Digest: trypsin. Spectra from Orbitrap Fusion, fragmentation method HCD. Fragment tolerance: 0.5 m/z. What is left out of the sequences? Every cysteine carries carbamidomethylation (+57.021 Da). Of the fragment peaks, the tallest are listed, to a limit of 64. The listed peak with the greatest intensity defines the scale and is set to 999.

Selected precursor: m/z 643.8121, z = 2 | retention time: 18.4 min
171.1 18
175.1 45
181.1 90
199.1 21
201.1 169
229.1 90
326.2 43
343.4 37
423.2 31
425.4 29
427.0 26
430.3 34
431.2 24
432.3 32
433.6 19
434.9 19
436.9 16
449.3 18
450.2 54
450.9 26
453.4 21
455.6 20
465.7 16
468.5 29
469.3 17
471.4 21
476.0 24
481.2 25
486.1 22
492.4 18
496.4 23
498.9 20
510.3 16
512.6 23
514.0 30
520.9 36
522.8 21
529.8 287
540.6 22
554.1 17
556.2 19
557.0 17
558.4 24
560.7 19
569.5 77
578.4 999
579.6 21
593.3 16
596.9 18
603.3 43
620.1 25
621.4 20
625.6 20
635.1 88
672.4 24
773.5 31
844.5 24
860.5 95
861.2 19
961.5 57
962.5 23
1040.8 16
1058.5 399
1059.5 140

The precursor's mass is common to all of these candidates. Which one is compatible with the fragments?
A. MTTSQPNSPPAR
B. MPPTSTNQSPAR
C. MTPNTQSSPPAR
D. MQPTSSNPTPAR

Select B (MPPTSTNQSPAR). Tally of matched b and y ions: 4 for A, 16 for B, 3 for C and 5 for D.

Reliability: almost certain
Peak assignments: {"y11++": 578.4, "y10": 1058.5, "y10++": 529.8, "a2": 201.1, "y10 M+1": 1059.5, "y8": 860.5, "b2": 229.1, "precursor-H2O++": 635.1, "y9": 961.5, "y1": 175.1, "y3": 343.4, "y4": 430.3, "y7": 773.5, "y6": 672.4, "y5": 558.4, "y9 M+1": 962.5, "b5-H2O": 496.4}